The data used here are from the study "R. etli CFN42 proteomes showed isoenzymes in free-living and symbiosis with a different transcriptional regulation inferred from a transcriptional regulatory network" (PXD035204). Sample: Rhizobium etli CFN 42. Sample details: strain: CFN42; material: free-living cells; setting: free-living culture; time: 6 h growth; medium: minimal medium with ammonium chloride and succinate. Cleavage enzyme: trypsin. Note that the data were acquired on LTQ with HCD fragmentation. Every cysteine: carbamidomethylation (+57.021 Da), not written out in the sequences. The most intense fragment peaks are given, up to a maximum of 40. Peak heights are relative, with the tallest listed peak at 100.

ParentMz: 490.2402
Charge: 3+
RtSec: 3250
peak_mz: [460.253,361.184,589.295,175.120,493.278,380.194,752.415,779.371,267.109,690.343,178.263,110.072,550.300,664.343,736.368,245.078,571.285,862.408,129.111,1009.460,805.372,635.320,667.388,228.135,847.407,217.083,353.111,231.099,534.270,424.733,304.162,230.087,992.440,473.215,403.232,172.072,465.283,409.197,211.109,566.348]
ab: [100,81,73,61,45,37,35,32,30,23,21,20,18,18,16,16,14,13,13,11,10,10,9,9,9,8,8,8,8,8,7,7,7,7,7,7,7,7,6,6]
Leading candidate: HELIGNDTEVGER
Match confidence: 99%
Modifications: none
Molecular formula: C60H97N19O24
Calculated mass: 1467.6954 Da
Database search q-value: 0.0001
Protein: Probable two-component response regulator protein (RHE_CH03010, Q2K5V9)
Position in protein: 185-197
Species: Rhizobium etli
Stretches of unproven order: H1-E2
Annotation: 460.253 = y_4 | 361.184 = y_3 | 589.295 = y_5 | 175.120 = y_1 | 493.278 = b_4 | 380.194 = b_3 | 779.371 = b_7 | 267.109 = b_2 | 690.343 = y_6 | 110.072 = imm H | 550.300 = b_5 | 664.343 = b_6 | 571.285 = y_5-18 | 862.408 = b_8-18 | 1009.460 = b_9 | 805.372 = y_7 | 217.083 = DT internal | 231.099 = TE internal | 304.162 = y_2 | 992.440 = b_9-17 | 172.072 = GN internal | 465.283 = a_4